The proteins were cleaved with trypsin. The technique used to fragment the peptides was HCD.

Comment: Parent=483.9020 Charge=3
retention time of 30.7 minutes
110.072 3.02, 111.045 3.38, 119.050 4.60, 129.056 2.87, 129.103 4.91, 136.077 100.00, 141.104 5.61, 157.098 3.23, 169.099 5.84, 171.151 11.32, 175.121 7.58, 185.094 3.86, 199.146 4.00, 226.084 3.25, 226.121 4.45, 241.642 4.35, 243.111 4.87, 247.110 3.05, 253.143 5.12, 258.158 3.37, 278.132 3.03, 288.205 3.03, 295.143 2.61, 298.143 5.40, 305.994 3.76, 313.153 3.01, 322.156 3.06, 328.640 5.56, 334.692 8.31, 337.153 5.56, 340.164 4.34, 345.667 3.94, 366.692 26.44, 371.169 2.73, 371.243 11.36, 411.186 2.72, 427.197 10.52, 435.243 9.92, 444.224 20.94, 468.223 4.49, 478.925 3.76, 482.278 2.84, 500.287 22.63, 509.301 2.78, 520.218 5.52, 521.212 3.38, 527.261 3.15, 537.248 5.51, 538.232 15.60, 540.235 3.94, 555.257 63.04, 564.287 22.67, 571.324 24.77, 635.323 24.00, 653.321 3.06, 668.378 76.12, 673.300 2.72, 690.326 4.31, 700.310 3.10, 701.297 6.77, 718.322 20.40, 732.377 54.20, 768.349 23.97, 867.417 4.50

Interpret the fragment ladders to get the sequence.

The precursor's neutral mass is 1448.684 Da, given m/z 483.9020 and charge 3+.

y-ion series, C-terminus onward, starting at 19.018 (water plus a proton):
y1 175.121: +156.103 = R
y2 322.156: +147.035 = M(+15.99)
y3 435.243: +113.087 = L/I
y4 564.287: +129.044 = E
y5 635.323: +71.036 = A
y6 732.377: +97.054 = P
Remainder from the last y ion to MH+: 717.31 = a stretch that the mass alone does not identify

b ions: N-terminus first, starting mass one proton (1.007):
b2 185.094: +184.087 = tentatively P + S, order unknown
b3 313.153: +128.059 = Q
b4 427.197: +114.044 = N
b5 555.257: +128.060 = Q
b6 718.322: +163.065 = Y

Result: <gap 184.087>QNQYPAELM[Oxidation]R, incomplete where a mass is shown. L = Leu or Ile.

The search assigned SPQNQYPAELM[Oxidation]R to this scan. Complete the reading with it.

The gap of 184.087 is SP, calculated 184.085.
Whole peptide: calculated 1448.672 Da, measured 1448.684.

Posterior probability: 0.99
Peak identities: 136.08 (immonium Y); 141.10 (int. PA-CO); 157.10 (a2); 169.10 (int. PA); 175.12 (y1); 185.09 (b2); 226.12 (int. PQ); 243.11 (int. QN); 258.16 (y2-CH4SO); 295.14 (b3-H2O); 298.14 (int. PAE); 313.15 (b3); 322.16 (y2); 334.69 (y6-CH4SO++); 340.16 (int. PQN); 366.69 (y6++); 371.17 (int. QNQ); 371.24 (y3-CH4SO); 427.20 (b4); 435.24 (y3); 468.22 (int. PQNQ); 500.29 (y4-CH4SO); 527.26 (a5); 537.25 (b5-H2O); 538.23 (b5-NH3); 555.26 (b5); 564.29 (y4); 571.32 (y5-CH4SO); 635.32 (y5); 668.38 (y6-CH4SO); 690.33 (a6); 700.31 (b6-H2O); 701.30 (b6-NH3); 718.32 (b6); 732.38 (y6)